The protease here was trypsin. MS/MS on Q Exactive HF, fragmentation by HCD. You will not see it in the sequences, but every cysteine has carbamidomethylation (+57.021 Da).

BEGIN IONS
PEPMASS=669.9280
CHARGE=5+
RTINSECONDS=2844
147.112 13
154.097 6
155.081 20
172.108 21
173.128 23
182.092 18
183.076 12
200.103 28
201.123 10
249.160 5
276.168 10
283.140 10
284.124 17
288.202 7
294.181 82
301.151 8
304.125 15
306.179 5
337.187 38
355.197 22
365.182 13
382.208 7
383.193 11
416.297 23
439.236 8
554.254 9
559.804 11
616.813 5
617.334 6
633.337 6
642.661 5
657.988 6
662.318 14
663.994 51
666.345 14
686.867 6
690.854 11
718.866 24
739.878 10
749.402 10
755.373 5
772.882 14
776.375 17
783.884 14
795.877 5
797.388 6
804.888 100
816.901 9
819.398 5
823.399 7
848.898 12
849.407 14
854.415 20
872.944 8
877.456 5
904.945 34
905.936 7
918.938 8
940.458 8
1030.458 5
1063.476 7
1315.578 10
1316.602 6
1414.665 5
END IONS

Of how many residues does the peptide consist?
29 residues.

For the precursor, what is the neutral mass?
Subtract 1.00728 from the m/z and multiply the result by 5: 3344.604 Da.

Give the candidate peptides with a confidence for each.
#1 ASTRPVHQIQFDEGADDFVDREETADLRK 99%

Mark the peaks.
{"y1": 147.112, "b4-NH3++": 200.103, "y3": 416.297, "b8++": 439.236, "b10++": 559.804, "y10++": 616.813, "b11++": 633.337, "y11++": 666.345, "b12++": 690.854, "y12++": 739.878, "b7": 749.402, "b13++": 755.373, "b14++": 783.884, "y13++": 797.388, "b15++": 819.398, "b8": 877.456, "y16++": 918.938}

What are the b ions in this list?
b7, b8, b10, b11, b12, b13, b14 and b15.

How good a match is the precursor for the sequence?
With a calculated m/z of 669.9277, the error comes to +0.4 ppm.

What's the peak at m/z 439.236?
The peak at m/z 439.236 is b8++: the first 8 residues (ASTRPVHQ), charge 2+.

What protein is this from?
Small ribosomal subunit protein mS31 (MRPS31, P82925), residues 207 to 235.